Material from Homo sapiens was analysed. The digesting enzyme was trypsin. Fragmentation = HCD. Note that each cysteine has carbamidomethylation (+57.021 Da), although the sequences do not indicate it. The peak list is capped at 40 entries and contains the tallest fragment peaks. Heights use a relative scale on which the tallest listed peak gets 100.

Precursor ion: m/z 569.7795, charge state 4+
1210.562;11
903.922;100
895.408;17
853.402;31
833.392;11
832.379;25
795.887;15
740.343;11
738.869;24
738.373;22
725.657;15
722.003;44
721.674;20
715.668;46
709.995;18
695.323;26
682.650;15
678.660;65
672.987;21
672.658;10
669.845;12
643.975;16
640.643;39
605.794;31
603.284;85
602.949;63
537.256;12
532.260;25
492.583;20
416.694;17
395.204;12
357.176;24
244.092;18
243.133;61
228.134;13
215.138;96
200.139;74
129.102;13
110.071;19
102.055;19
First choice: LENITDDHKHQIHYHYGR [0.99]
Chemical formula: C100H146N32O30 | Error: +0.3 ppm | Bond coverage: 13 of 17 | Protein: Interferon-induced protein with tetratricopeptide repeats 5 (IFIT5, Q13325) | Residues whose order the peaks leave open: H10-I12, Y16-R18
Explained peaks: 102.055 (imm. E), 110.071 (imm. H), 200.139 (NI-CO internal), 215.138 (a2+), 228.134 (NI internal), 243.133 (b2+), 244.092 (EN internal), 357.176 (b3+), 395.204 (y3+), 416.694 (y6++), 492.583 (y11+++), 532.260 (y4+), 602.949 (y14+++), 603.284 (y14+++ 13C), 605.794 (y9++), 640.643 (y15+++), 669.845 (y10++), 678.660 (y16+++), 695.323 (y5+), 721.674 (y17+++), 722.003 (y17+++ 13C), 738.373 (y11++), 738.869 (y11++ 13C), 795.887 (y12++), 832.379 (y6+), 853.402 (y13++), 895.408 (y14-NH3++), 903.922 (y14++)